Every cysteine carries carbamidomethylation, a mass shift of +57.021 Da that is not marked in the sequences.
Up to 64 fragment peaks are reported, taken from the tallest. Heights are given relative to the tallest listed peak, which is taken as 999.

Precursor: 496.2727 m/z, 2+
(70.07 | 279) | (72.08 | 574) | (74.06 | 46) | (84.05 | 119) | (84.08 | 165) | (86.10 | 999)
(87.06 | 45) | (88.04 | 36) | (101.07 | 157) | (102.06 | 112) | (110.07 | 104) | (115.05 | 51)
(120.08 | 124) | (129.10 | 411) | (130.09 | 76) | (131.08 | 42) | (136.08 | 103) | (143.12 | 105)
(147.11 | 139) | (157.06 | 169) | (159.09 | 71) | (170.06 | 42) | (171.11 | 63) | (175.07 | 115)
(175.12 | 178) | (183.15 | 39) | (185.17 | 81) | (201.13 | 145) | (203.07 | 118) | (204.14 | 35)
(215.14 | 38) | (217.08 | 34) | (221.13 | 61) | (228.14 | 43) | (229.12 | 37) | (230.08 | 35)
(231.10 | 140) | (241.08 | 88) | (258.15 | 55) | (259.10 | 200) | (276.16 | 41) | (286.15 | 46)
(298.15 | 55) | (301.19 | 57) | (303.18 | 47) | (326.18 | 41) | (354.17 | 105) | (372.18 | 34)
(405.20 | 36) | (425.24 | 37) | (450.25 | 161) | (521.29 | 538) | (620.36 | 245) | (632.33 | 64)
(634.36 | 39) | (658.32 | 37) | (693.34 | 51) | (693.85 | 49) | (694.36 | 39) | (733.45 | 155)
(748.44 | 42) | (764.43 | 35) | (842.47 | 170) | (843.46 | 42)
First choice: EELVAFQR
Certainty: 0.99
Molecular formula: C44H70N12O14 | Monoisotopic mass: 990.5134 Da | Protein match: DNA replication licensing factor MCM3 (MCM3, P25205) | Protein positions: 71-78 | Taxon: Homo sapiens | Stretches of unproven order: none
Ions assigned:
| m/z | ion |
|---|---|
| 72.08 | imm V |
| 84.05 | imm E-H2O |
| 86.10 | imm L/I |
| 101.07 | imm Q |
| 102.06 | a(1) |
| 120.08 | imm F |
| 143.12 | VA-CO internal |
| 171.11 | VA internal |
| 175.12 | y(1) |
| 231.10 | a(2) |
| 241.08 | b(2)-H2O |
| 259.10 | b(2) |
| 286.15 | y(2)-NH3 |
| 303.18 | y(2) |
| 354.17 | b(3)-H2O |
| 372.18 | b(3) |
| 450.25 | y(3) |
| 521.29 | y(4) |
| 620.36 | y(5) |
| 733.45 | y(6) |

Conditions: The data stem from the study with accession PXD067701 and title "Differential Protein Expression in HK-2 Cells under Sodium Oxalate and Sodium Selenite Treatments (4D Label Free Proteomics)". Biological source: Homo sapiens. The sample: strain: HK-2; material: cells; treatment: sodium oxalate. Digestion was done with trypsin. Acquisition details: instrument Q Exactive, fragmentation HCD.